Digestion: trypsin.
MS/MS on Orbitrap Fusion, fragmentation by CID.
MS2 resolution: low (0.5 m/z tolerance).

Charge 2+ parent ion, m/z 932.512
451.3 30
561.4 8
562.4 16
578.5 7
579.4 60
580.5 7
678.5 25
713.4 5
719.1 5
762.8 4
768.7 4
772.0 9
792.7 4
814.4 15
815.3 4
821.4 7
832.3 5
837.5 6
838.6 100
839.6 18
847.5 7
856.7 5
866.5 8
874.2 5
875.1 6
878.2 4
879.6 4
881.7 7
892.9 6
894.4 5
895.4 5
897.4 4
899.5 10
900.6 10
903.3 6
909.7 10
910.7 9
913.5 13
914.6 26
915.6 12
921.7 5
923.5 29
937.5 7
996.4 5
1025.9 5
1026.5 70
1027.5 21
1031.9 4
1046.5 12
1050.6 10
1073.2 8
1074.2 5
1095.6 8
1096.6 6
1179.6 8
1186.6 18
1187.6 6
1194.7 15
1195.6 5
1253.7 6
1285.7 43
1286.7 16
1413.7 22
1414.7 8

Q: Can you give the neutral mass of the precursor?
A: It comes to 1863.009 Da, via (m/z − 1.00728) × 2.

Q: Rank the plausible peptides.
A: IAELEEELVC(cam)VQK(tmtpro)
Estimated probability: 99%
Next best: none

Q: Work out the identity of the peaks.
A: 451.3 y1; 579.4 y2; 678.5 y3; 838.6 y4; 937.5 y5; 1050.6 y6; 1179.6 y7; 814.4 b7; 1026.5 b9; 1186.6 b10; 1285.7 b11; 1413.7 b12; 561.4 y2-H2O; 562.4 y2-NH3; 821.4 y4-NH3; 899.5 a8; 923.5 precursor-H2O++; 580.5 y2 isotope; 815.3 b7 isotope; 839.6 y4 isotope; 1027.5 b9 isotope; 1187.6 b10 isotope; 1286.7 b11 isotope; 1414.7 b12 isotope